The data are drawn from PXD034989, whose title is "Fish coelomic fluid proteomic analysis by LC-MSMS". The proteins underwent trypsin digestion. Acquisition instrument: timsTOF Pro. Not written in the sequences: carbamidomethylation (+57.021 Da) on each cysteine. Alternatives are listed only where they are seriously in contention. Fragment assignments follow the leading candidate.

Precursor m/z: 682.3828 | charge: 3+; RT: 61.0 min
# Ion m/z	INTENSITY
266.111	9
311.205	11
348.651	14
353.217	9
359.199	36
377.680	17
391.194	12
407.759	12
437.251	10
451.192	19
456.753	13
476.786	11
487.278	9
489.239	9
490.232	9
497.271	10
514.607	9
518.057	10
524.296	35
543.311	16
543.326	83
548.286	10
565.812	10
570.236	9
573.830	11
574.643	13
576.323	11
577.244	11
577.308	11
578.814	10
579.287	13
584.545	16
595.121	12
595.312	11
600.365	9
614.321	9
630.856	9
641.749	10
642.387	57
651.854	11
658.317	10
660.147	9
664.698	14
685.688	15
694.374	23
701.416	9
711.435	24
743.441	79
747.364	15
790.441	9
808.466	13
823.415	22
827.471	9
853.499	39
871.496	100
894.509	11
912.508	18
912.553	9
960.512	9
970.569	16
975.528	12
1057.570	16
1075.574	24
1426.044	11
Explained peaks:
b3-H2O 311.205
y3 359.199
internal-YVQ 391.194
b9++ 456.753
y9-H2O++ 476.786
internal-PATLN 497.271
y5 543.326
b11-H2O++ 578.814
y6 642.387
b12++ 651.854
b7 711.435
y7 743.441
b8-NH3 808.466
y8-H2O 853.499
y8 871.496
b9-H2O 894.509
b9 912.508
y9 970.569
b10-H2O 1057.570
b10 1075.574
Potential peptides: {"LSKPATLNSYVQTVALPSR": 0.90}
Theoretical neutral mass: 2044.1317 Da
Mass error: -2.5 ppm
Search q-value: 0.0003
Measured neutral mass: 2044.127 Da